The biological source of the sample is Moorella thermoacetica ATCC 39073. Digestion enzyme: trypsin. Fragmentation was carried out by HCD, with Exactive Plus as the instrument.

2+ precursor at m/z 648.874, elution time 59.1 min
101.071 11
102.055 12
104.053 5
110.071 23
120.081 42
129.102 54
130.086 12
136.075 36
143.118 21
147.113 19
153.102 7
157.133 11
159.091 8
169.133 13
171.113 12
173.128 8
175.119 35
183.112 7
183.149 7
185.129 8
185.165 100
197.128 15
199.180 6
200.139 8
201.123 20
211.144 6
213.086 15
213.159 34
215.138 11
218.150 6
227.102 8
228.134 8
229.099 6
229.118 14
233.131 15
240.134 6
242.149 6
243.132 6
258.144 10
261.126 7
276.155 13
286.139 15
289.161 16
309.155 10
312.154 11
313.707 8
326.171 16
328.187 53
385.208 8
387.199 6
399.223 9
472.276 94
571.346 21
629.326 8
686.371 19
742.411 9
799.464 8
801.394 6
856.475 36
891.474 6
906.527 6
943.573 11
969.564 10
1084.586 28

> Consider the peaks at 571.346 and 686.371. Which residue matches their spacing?
Measured gap 115.025 versus residue mass 115.027: a match to aspartate (D).

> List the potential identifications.
VIDLGIDVPVEK, probability 0.99

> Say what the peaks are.
imm E 102.06, y1-H2O 129.10, y1-NH3 130.09, internal-LG-CO 143.12, y1 147.11, internal-VP-CO 169.13, internal-LG 171.11, a2 185.17, internal-VP 197.13, internal-ID-CO 201.12, b2 213.16, internal-ID 229.12, y2-H2O 258.14, y2 276.16, internal-DLG 286.14, internal-DVP 312.15, internal-PVE 326.17, b3 328.19, internal-GIDV 385.21, internal-IDLG 399.22, y4 472.28, y5 571.35, y6 686.37, y8 856.48, y9 969.56, y10 1084.59

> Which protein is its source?
Corrinoid methyltransferase, Methanosarcina species (Moth_2116, Q2RGN1), residues 119 to 130 (other genes whose proteins hold it: 1).

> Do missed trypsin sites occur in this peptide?
There are none.